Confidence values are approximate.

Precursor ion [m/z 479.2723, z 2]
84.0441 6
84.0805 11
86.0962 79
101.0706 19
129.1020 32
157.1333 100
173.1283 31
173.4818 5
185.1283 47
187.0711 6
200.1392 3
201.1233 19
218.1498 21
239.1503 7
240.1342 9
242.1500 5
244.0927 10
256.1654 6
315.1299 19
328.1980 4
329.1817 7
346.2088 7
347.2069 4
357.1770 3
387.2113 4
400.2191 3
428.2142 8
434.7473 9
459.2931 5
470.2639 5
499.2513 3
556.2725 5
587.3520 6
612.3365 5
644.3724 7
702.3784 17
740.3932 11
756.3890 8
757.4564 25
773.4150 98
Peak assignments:
- 218.15: y2 +KA
- 346.21: y3 +Q
- 459.29: y4 +L
- 587.35: y5 +Q
- 702.38: y6 +D
- 773.42: y7 +A
- 387.21: y7(2+)
- 185.13: b2 +AI
- 256.17: b3 +A
- 499.25: b5 +DQ
- 612.34: b6 +L
- 740.39: b7 +Q
- 434.75: b8(2+) +K
- 200.14: y2-H2O
- 201.12: y2-NH3
- 328.20: y3-H2O
- 329.18: y3-NH3
- 756.39: y7-NH3
- 157.13: a2
- 470.26: p-H2O(2+)
- 187.07: AD internal
- 242.15: QL internal
- 244.09: DQ internal
- 315.13: ADQ internal
- 357.18: DQL internal
- 428.21: IADQ internal
- 84.04: Q-NH3 immonium
- 84.08: K-NH3 immonium
- 86.10: L/I immonium
- 101.07: Q immonium
Best candidate: AIADQLQKA
Certainty: 0.99
Molecular formula: C41H72N12O14 | Calculated mass: 956.5291 Da | Error: +1.0 ppm | Intensity explained: 81% | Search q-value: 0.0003 | Organism: Homo sapiens

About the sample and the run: Sample source (organism): Homo sapiens. Sample details: run type: fraction series; strain: SK-N-MC expressing HLA-A*02:01; material: cells; health: Ewing sarcoma; treatment: interferon gamma; dose: 100 IU/mL; time: 24 h; extract: HLA class I peptides (bb7.2 immunoprecipitation); fraction: 2. Digestion protocol: none (no protease). MS/MS on Orbitrap Fusion, fragmentation by HCD.